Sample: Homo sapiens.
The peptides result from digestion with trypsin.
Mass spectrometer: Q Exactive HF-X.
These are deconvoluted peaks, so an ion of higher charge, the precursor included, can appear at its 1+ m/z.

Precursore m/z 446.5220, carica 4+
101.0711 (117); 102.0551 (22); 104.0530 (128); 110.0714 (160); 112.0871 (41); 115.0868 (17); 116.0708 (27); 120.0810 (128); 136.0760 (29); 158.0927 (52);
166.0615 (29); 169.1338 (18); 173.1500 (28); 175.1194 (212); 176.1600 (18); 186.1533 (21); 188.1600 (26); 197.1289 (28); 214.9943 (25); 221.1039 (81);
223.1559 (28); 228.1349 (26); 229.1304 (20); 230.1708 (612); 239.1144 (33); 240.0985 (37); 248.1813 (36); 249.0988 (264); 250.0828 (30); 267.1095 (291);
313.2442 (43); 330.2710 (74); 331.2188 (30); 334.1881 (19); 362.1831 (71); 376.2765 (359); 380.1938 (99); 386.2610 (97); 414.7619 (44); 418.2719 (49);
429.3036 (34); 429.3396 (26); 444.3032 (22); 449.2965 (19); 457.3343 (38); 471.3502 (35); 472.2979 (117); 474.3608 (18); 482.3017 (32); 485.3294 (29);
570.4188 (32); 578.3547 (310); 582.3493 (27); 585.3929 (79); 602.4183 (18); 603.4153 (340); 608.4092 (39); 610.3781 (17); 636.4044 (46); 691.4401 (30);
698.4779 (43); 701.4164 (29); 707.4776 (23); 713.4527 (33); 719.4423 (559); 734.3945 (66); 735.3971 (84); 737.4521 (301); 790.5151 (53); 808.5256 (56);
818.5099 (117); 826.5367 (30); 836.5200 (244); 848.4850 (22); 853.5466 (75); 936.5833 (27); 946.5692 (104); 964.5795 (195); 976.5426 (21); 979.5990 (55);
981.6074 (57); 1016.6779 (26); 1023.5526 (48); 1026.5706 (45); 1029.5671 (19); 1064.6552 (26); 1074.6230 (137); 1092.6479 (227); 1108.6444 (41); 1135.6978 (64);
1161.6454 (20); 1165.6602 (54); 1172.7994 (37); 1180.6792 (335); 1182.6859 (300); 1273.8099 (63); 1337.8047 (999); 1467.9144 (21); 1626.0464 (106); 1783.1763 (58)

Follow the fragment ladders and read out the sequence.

Precursor record: m/z 446.5220 | charge 4+ | neutral mass 1782.059 Da.

The y ions, taken from the C-terminus, build up from water plus a proton (19.018):
y1 376.2765: +357.2587 = K(+229.16)
y3 578.3547: +202.0782 = a gap, perhaps A + M, or D + S, or T + T
y4 691.4401: +113.0854 = L/I
MH+ minus the last y ion: 1091.63 = an unassigned stretch

b series, N-terminal end first, starting from the mass of a proton (1.007):
b2 267.1095: +266.1022 = a gap, perhaps E + H
b3 380.1938: +113.0843 = L/I
b4 737.4521: +357.2583 = K(+229.16)
b5 836.5200: +99.0679 = V
b6 964.5795: +128.0595 = Q
b7 1092.6479: +128.0684 = Q

Together the steps give <266.1022>LK[+229.1629]VQQL<202.0782>K[+229.1629], with each open stretch written as its mass. Mass does not tell L from I, so L stands for either.

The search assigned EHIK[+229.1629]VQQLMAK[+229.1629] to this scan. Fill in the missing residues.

The gap of 266.1022 is EH, calculated 266.102.
The gap of 202.0782 is MA, calculated 202.078.
Its calculated mass is 1782.059 Da, and the precursor gives 1782.059.

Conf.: 0.99
Ion assignments: 376.2765 [y1] | 578.3547 [y3] | 691.4401 [y4] | 267.1095 [b2] | 380.1938 [b3] | 737.4521 [b4] | 836.5200 [b5] | 964.5795 [b6] | 1092.6479 [b7] | 429.3036 [y2-H2O] | 249.0988 [b2-H2O] | 362.1831 [b3-H2O] | 719.4423 [b4-H2O] | 818.5099 [b5-H2O] | 946.5692 [b6-H2O] | 1074.6230 [b7-H2O] | 102.0551 [a1] | 239.1144 [a2] | 808.5256 [a5] | 936.5833 [a6] | 570.4188 [int(IK[+229.1629]V)] | 585.3929 [int(K[+229.1629]VQ)] | 608.4092 [int(HIK[+229.1629])] | 698.4779 [int(IK[+229.1629]VQ)] | 707.4776 [int(HIK[+229.1629]V)] | 713.4527 [int(K[+229.1629]VQQ)] | 101.0711 [imm. Q] | 104.0530 [imm. M] | 110.0714 [imm. H] | 230.1708 [whole tag]